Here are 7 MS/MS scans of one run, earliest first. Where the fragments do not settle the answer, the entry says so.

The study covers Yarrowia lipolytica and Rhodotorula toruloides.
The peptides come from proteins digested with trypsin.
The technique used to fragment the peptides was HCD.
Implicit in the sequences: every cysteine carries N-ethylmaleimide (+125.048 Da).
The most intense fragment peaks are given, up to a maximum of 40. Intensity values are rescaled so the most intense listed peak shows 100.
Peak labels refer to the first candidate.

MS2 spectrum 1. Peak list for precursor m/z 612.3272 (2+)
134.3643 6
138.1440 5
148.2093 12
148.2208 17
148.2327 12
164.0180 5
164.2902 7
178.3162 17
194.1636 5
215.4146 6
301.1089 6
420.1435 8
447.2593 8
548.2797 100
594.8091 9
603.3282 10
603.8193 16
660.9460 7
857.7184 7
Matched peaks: none
Likeliest peptide: none found
Neutral mass: 1222.640 Da

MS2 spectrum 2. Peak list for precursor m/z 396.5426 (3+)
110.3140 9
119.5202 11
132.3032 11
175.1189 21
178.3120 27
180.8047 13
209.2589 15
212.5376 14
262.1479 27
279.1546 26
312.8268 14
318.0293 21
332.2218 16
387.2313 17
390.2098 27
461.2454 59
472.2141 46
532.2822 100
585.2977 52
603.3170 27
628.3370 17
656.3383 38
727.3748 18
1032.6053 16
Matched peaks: 175.1189 y1 +R | 262.1479 y2 +S | 390.2098 y3 +Q | 461.2454 y4 +A | 532.2822 y5 +A | 603.3170 y6 +A | 472.2141 b4 | 585.2977 b5 +L | 656.3383 b6 +A | 727.3748 b7 +A | 628.3370 a6
Likeliest peptide: GREELAAAQSR
Certainty: 0.98
Monoisotopic mass: 1186.6054 Da
Intensity explained: 67%
Neutral mass: 1186.606 Da
Order taken from the database: G1-E4

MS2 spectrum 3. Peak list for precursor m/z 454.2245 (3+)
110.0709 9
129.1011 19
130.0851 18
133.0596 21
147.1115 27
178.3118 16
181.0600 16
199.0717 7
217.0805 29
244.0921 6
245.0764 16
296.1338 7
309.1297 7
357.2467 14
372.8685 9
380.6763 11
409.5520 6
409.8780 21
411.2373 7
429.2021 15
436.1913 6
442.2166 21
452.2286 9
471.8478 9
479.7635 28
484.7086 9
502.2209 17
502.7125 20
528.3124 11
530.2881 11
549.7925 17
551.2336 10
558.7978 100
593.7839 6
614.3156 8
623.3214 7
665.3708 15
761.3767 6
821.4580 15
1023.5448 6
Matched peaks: none
Likeliest peptide: none found
Neutral mass: 1359.652 Da

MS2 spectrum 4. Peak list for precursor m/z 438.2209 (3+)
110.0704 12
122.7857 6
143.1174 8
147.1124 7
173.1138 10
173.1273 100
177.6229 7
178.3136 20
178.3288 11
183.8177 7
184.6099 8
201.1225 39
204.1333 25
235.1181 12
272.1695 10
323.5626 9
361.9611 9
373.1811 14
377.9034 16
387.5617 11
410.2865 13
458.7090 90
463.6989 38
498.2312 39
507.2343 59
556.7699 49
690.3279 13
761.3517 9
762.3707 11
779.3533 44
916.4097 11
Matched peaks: 147.1124 y1 +K | 204.1333 y2 +G | 779.3533 y9 | 916.4097 y10 +H | 458.7090 y10^2 | 507.2343 y11^2 +P | 556.7699 y12^2 +V | 201.1225 b2 +SL | 498.2312 y11-H2O^2 | 173.1273 a2 | 235.1181 PH internal | 110.0704 H immonium
Likeliest peptide: SLVPHGSSGATDGK
Certainty: 0.90
Monoisotopic mass: 1311.6419 Da
Intensity explained: 68%
Organism: Rhodotorula toruloides
Neutral mass: 1311.641 Da
Order taken from the database: S1-L2, G6-D12

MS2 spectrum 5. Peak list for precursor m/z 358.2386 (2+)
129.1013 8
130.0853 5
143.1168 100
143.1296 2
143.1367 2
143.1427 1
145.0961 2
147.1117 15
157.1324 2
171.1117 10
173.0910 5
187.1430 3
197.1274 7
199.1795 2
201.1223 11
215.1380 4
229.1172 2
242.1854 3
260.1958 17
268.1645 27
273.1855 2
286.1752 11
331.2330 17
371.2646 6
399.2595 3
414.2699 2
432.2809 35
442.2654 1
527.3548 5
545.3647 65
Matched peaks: 147.1117 y1 +K | 260.1958 y2 +L | 331.2330 y3 +A | 432.2809 y4 +T | 545.3647 y5 +I | 273.1855 y5^2 | 171.1117 b2 +GI | 129.1013 y1-H2O | 130.0853 y1-NH3 | 242.1854 y2-H2O | 414.2699 y4-H2O | 527.3548 y5-H2O | 143.1168 a2 | 145.0961 TA-CO internal | 173.0910 TA internal | 187.1430 IT-CO internal | 197.1274 IT-H2O internal | 215.1380 IT internal | 268.1645 ITA-H2O internal | 286.1752 ITA internal | 399.2595 IITA internal
Likeliest peptide: GIITALK
Certainty: 0.85
Monoisotopic mass: 714.4640 Da
Intensity explained: 92%
Neutral mass: 714.463 Da
Order taken from the database: G1-I2

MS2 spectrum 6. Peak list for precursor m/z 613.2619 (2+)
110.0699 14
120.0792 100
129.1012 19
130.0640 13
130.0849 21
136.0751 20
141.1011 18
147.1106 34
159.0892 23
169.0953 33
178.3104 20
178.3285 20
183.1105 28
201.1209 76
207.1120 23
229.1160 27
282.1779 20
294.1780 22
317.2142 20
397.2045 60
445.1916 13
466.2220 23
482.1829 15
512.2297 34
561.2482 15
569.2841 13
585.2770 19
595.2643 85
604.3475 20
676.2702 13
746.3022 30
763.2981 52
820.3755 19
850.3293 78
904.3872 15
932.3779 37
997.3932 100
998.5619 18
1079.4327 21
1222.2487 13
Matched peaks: 147.1106 y1 +K | 561.2482 y3 +CW | 676.2702 y4 +D | 763.2981 y5 +S | 850.3293 y6 +S | 997.3932 y7 +F | 229.1160 b2 +EV | 129.1012 y1-H2O | 130.0849 y1-NH3 | 1079.4327 y8-NH3 | 201.1209 a2 | 120.0792 F immonium | 159.0892 W immonium
Likeliest peptide: EVFSSDCWK
Certainty: 0.98
Monoisotopic mass: 1224.5121 Da
Intensity explained: 46%
Neutral mass: 1224.509 Da
Order taken from the database: E1-V2, C7-W8

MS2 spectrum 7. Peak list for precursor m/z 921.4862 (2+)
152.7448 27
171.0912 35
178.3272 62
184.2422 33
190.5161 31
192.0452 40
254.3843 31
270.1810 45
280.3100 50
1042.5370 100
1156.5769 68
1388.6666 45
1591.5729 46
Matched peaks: 1042.5370 y10 | 1156.5769 y11 +N | 1388.6666 y13 +TM | 270.1810 b3 +VAV
Likeliest peptide: VAVIATMNPSPAAIEETK
Certainty: 0.60
Neutral mass: 1840.958 Da